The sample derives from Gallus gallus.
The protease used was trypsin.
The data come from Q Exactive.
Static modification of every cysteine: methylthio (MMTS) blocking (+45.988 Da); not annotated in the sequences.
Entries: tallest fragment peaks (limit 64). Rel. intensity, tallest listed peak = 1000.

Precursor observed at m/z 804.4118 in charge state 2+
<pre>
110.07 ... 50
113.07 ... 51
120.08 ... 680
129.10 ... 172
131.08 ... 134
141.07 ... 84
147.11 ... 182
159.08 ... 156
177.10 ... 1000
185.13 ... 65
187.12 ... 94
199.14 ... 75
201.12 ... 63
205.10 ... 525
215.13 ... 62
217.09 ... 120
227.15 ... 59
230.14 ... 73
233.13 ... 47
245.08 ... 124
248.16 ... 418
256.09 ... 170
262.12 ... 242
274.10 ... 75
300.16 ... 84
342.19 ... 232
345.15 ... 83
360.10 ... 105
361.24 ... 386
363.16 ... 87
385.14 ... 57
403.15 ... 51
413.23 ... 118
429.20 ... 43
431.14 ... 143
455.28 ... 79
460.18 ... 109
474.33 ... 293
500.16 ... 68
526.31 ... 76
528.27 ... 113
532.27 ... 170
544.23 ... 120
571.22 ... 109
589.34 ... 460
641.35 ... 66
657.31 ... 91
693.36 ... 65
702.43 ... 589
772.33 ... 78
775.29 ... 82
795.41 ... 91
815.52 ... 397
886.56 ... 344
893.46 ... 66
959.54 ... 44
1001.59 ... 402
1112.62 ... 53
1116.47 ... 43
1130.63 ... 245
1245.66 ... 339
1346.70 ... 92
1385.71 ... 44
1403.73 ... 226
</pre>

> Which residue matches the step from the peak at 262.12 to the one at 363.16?
Delta = 101.04; match: threonine (T) (residue mass 101.05).

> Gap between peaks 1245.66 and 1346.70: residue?
The match is threonine (T): gap 101.04, residue mass 101.05.

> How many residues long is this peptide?
It has 15 residues.

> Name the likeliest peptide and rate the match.
GFGTDEDAIIDILTK
Confidence: 99%

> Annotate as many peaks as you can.
147.11 y1 +K; 248.16 y2 +T; 361.24 y3 +L; 474.33 y4 +I; 815.52 y7 +IID; 886.56 y8 +A; 1001.59 y9 +D; 1130.63 y10 +E; 1245.66 y11 +D; 1346.70 y12 +T; 1403.73 y13 +G; 205.10 b2 +GF; 262.12 b3 +G; 363.16 b4 +T; 1112.62 y10-H2O; 1385.71 y13-H2O; 693.36 y13-H2O++; 345.15 b4-H2O; 460.18 b5-H2O; 775.29 b8-H2O; 1116.47 b11-H2O; 177.10 a2; 795.41 prec-H2O++; 245.08 internal DE; 256.09 internal GTD-H2O; 274.10 internal GTD; 300.16 internal DAI; 360.10 internal DED; 429.20 internal EDAI; 431.14 internal DEDA; 120.08 imm. F

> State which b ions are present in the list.
b2, b3 and b4.